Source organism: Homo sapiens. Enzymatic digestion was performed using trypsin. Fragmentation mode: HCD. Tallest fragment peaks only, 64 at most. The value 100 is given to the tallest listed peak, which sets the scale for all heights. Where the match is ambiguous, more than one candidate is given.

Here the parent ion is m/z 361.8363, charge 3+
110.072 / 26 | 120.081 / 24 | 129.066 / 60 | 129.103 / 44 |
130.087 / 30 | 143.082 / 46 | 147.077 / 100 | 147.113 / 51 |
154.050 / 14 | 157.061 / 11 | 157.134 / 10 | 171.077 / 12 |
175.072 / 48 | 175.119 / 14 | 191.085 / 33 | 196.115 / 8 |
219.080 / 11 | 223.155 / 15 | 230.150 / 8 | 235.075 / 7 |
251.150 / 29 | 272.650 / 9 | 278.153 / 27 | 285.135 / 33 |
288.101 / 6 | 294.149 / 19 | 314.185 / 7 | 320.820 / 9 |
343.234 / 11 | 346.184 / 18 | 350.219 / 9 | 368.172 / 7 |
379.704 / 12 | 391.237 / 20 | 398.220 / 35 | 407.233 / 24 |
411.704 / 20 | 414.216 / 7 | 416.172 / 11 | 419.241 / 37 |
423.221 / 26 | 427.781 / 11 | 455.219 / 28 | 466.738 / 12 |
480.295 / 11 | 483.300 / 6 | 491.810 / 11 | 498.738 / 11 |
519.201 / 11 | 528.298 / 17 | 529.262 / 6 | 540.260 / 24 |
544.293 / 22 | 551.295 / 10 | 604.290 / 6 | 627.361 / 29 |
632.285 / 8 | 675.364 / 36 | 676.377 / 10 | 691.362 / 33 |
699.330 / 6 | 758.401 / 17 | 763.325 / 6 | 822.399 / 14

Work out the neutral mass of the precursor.
M = (m/z − 1.00728) × 3 = 1082.487 Da.

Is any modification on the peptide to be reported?
Yes; oxidation on M8.

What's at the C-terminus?
Lysine (K).

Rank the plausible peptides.
SSSMFHIM[+15.9949]K
ID confidence: firm
Alternative assignments: nothing close

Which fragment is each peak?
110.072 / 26 imm(H) | 120.081 / 24 imm(F) | 129.066 / 60 unknown | 129.103 / 44 y1-H2O |
130.087 / 30 y1-NH3 | 143.082 / 46 unknown | 147.077 / 100 a2 | 147.113 / 51 y1 |
154.050 / 14 unknown | 157.061 / 11 b2-H2O | 157.134 / 10 unknown | 171.077 / 12 unknown |
175.072 / 48 b2 | 175.119 / 14 unknown | 191.085 / 33 unknown | 196.115 / 8 unknown |
219.080 / 11 unknown | 223.155 / 15 unknown | 230.150 / 8 y2-CH4SO | 235.075 / 7 unknown |
251.150 / 29 unknown | 272.650 / 9 y4²⁺ | 278.153 / 27 unknown | 285.135 / 33 unknown |
288.101 / 6 unknown | 294.149 / 19 y2 | 314.185 / 7 y5-CH4SO²⁺ | 320.820 / 9 unknown |
343.234 / 11 y3-CH4SO | 346.184 / 18 y5²⁺ | 350.219 / 9 unknown | 368.172 / 7 unknown |
379.704 / 12 y6-CH4SO²⁺ | 391.237 / 20 unknown | 398.220 / 35 int(FHI) | 407.233 / 24 y3 |
411.704 / 20 y6²⁺ | 414.216 / 7 unknown | 416.172 / 11 int(MFH) | 419.241 / 37 unknown |
423.221 / 26 y7-CH4SO²⁺ | 427.781 / 11 unknown | 455.219 / 28 y7²⁺ | 466.738 / 12 y8-CH4SO²⁺ |
480.295 / 11 y4-CH4SO | 483.300 / 6 unknown | 491.810 / 11 unknown | 498.738 / 11 y8²⁺ |
519.201 / 11 unknown | 528.298 / 17 unknown | 529.262 / 6 int(MFHI) | 540.260 / 24 unknown |
544.293 / 22 y4 | 551.295 / 10 unknown | 604.290 / 6 unknown | 627.361 / 29 y5-CH4SO |
632.285 / 8 unknown | 675.364 / 36 unknown | 676.377 / 10 unknown | 691.362 / 33 y5 |
699.330 / 6 unknown | 758.401 / 17 y6-CH4SO | 763.325 / 6 unknown | 822.399 / 14 y6

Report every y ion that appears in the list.
y1, y2, y3, y4, y5, y6, y7 and y8.